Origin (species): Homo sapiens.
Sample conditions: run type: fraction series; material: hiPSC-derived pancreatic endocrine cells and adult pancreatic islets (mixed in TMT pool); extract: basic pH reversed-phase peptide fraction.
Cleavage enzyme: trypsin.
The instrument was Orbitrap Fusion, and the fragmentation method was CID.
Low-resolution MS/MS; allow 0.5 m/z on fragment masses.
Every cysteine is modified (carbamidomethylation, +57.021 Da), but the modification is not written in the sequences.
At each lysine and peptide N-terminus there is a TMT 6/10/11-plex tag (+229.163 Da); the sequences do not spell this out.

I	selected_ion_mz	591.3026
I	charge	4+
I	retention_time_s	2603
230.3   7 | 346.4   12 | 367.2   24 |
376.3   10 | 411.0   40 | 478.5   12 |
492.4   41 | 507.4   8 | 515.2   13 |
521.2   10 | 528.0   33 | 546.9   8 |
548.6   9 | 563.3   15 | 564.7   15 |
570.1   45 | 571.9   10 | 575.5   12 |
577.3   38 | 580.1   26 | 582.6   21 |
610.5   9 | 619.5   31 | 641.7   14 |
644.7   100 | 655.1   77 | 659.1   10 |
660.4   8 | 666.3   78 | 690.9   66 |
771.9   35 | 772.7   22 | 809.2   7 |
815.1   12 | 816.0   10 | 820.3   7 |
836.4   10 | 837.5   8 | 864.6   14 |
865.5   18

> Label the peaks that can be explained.
376.3 (y1 +K), 507.4 (y2 +M), 619.5 (y8²⁺), 655.1 (y9²⁺ +A), 771.9 (y11²⁺ +YA), 515.2 (y11³⁺), 836.4 (y12²⁺ +E), 577.3 (y13³⁺ +G), 666.3 (y16³⁺ +PGL), 367.2 (b1 +H), 521.2 (b3 +PG), 346.4 (b5²⁺ +LG), 820.3 (b6 +E), 411.0 (b6²⁺), 492.4 (b7²⁺ +Y), 528.0 (b8²⁺ +A), 563.3 (b9²⁺ +A), 546.9 (b13³⁺), 610.5 (y8-H2O²⁺)

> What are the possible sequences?
HPGLGEYAACQSHAFMK
Probability: 99%

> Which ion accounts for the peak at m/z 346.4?
m/z 346.4: b5²⁺, the first 5 residues (HPGLG), charge 2+.